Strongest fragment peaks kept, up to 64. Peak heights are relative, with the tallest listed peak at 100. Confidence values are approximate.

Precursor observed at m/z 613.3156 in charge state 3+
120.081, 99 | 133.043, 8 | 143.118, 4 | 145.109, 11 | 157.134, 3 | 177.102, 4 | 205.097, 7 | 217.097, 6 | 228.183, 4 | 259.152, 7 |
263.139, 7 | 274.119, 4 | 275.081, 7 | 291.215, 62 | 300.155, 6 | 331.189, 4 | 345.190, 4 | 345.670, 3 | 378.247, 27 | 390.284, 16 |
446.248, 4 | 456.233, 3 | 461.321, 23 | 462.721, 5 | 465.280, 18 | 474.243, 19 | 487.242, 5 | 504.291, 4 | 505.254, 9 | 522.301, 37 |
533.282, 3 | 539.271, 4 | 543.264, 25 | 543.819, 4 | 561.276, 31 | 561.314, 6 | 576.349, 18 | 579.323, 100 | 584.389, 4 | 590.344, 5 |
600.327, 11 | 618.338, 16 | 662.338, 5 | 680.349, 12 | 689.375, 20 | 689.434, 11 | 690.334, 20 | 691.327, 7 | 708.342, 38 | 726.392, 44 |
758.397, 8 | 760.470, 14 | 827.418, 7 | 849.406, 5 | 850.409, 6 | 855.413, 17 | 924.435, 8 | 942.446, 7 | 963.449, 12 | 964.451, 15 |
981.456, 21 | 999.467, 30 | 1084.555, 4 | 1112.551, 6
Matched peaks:
- 120.081: immonium F
- 145.109: tag ion
- 177.102: internal FG-CO
- 205.097: internal FG
- 259.152: b1
- 291.215: y1
- 378.247: y2
- 446.248: a3
- 456.233: b3-H2O
- 465.280: y3
- 474.243: b3
- 504.291: y4-H2O
- 522.301: y4
- 533.282: a4
- 543.264: b4-H2O
- 561.276: b4
- 561.314: y5-H2O
- 579.323: y5
- 680.349: a5
- 690.334: b5-H2O
- 708.342: b5
- 726.392: y6
- 827.418: a6
- 855.413: b6
- 924.435: b7-H2O
- 942.446: b7
- 981.456: b8-H2O
- 999.467: b8
- 1084.555: a9
- 1112.551: b9
Top hit: [iTRAQ4plex]-NSQSFFSGLFGGSSK[iTRAQ4plex]
Chance of being right: 99%
Modifications: an iTRAQ 4-plex tag on the N-terminus and an iTRAQ 4-plex tag on K15; Monoisotopic mass: 1836.9250 Da; Mass error: -0.0 ppm; Cleavages seen: 13 of 14; Organism: Mus musculus; Observed mass: 1836.925 Da

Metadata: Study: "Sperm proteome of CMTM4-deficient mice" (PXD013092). The analysed material came from Mus musculus. Recorded for this sample: material: sperm; itraq mix: Cmtm4 knockout and wild type. Protein digestion was performed with trypsin. Instrument of acquisition: Q Exactive.